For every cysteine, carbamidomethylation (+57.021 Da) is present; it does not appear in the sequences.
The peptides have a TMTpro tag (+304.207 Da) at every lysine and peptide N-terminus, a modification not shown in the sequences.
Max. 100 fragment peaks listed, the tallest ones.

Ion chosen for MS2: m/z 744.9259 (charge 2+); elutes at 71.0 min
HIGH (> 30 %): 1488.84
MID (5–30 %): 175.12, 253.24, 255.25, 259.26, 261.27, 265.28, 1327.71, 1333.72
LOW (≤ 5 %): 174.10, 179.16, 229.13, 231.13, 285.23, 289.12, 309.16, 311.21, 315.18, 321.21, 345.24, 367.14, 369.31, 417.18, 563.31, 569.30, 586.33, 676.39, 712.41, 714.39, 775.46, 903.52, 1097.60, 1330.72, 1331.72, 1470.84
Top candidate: SGGGLVQPGGSLR [fairly confident]
Formula: C57[13C]7H110N18[15N]2O20
Error: -0.6 ppm
Matched intensity: 45%
Bonds covered: 6 of 12
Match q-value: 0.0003
Termini: one end was not made by the enzyme
Annotated peaks: y1 175.12, y6 586.33, y7 714.39, y12 1097.60, b4 563.31, b5 676.39, b6 775.46, b7 903.52, y6-NH3 569.30, precursor 1488.84

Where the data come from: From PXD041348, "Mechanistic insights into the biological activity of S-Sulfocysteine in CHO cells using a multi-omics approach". Sample from Cricetulus griseus. Recorded for this sample: run type: fraction series; strain: CHO-K1 GS; material: cells; extract: tryptic peptides, high pH reversed-phase fraction; fraction: fraction 3. Protease used: trypsin. Instrument = timsTOF Pro.